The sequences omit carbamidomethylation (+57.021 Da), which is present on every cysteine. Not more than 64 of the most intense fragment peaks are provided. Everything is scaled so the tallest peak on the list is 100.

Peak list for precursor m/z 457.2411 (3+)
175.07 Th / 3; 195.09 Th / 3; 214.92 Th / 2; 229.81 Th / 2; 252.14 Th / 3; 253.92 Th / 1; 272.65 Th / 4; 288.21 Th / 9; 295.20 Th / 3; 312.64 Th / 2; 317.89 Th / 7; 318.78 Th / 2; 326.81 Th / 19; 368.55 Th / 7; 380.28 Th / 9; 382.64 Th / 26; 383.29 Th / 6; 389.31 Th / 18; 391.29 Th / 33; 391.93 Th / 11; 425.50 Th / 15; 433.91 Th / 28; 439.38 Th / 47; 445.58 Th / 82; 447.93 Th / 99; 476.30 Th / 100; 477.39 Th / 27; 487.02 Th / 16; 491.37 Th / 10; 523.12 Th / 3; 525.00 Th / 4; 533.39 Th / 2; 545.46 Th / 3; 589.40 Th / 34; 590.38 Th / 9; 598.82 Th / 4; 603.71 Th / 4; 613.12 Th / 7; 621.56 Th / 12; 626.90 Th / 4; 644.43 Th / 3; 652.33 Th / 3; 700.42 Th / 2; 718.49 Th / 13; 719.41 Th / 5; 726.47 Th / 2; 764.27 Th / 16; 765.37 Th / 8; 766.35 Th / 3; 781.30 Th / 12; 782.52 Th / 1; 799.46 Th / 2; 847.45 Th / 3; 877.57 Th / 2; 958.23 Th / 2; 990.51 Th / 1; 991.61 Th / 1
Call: KNHE[Methyl]EEISTLR
Conf.: probable
Could also be: KNHEE[Methyl]EISTLR, outside chance
The doubt is over which residue is modified.
Molecular formula: C57H96N18O21 | Theoretical neutral mass: 1368.6997 Da | Precursor mass error: +1.3 ppm | Explained intensity: 61% | Cleavages seen: 9 of 10 | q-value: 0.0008 | Source protein: Keratin, type I cytoskeletal 19 (KRT19, P08727) | Organism: Homo sapiens | Measured neutral mass: 1368.701 Da
Interpreted peaks under the best match: 175.07 [y1+]; 288.21 [y2+]; 389.31 [y3+]; 476.30 [y4+]; 589.40 [y5+]; 295.20 [y5++]; 718.49 [y6+]; 847.45 [y7+]; 990.51 [y8+]; 621.56 [y10++]; 380.28 [b3+]; 652.33 [b5+]; 326.81 [b5++]; 781.30 [b6+]; 391.29 [b6++]; 447.93 [b7++]; 491.37 [b8++]; 700.42 [y6-H2O+]; 487.02 [y8-H2O++]; 382.64 [b6-H2O++ or b6-NH3++]; 477.39 [y4+ isotope]; 590.38 [y5+ isotope]; 719.41 [y6+ isotope]; 991.61 [y8+ isotope]

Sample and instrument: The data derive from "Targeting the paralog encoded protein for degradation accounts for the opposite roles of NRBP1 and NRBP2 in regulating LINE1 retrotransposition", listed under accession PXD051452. The biological material was derived from Homo sapiens. Experimental condition: strain: MCF-7; material: cells; extract: immunoprecipitate, in-gel trypsin digest. Digestion of the proteins employed trypsin. Fragment m/z values are accurate only to about 0.5.